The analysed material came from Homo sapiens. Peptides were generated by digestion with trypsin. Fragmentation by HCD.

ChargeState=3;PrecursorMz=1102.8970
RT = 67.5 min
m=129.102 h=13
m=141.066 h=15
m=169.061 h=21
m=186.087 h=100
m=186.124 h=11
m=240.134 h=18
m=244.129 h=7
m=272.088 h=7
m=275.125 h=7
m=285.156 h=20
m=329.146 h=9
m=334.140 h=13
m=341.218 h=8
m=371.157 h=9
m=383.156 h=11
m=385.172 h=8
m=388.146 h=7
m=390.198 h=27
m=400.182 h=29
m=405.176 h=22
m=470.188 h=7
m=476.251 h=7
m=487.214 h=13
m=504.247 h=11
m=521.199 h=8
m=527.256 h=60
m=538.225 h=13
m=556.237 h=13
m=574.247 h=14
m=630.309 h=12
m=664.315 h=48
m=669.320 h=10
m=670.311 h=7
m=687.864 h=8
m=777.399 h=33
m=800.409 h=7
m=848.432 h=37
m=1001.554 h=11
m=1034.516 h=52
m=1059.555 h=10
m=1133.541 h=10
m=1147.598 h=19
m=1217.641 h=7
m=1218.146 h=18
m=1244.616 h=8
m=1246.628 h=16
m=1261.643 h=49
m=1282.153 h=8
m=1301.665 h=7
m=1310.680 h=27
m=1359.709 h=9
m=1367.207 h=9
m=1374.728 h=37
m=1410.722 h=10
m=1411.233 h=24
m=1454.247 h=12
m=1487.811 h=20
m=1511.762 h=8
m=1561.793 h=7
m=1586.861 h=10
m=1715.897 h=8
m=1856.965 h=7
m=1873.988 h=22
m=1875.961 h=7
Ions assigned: y3 +NEK = 390.198, y4 +H = 527.256, y5 +H = 664.315, y6 +L = 777.399, y7 +A = 848.432, y8 +W = 1034.516, y9 +L = 1147.598, y10 +N = 1261.643, y11 +I = 1374.728, y11++ = 687.864, y12 +I = 1487.811, y13 +V = 1586.861, y16 +GTE = 1873.988, y17++ +K = 1001.554, y21++ = 1217.641, y22++ +E = 1282.153, y23++ +G = 1310.680, y24++ +I = 1367.207, y25++ +S = 1410.722, y26++ +S = 1454.247, y27++ +D = 1511.762, b2 +AN = 186.087, b3 +V = 285.156, b4 +D = 400.182, b5 +S = 487.214, b6 +S = 574.247, y1-H2O = 129.102, y10-NH3 = 1244.616, y16-NH3 = 1856.965, y23-H2O++ = 1301.665, b2-NH3 = 169.061, b4-NH3 = 383.156, b5-NH3 = 470.188, b6-H2O = 556.237, b7-H2O = 669.320, b7-NH3 = 670.311, int KG = 186.124, int DK = 244.129, int HH = 275.125, int NVD = 329.146, int GEF = 334.140, int IIN = 341.218, int GEFA = 405.176, y21++ 13C = 1218.146, y25++ 13C = 1411.233
Best candidate: ANVDSSIGEFAVDKGTEVIINLWALHHNEK, 99%
Explained intensity: 83% | Protein's organism: Homo sapiens | Measured neutral mass: 3305.669 Da | Order not shown by the fragments: A1-N2, F10-D13, G15-E17, N28-K30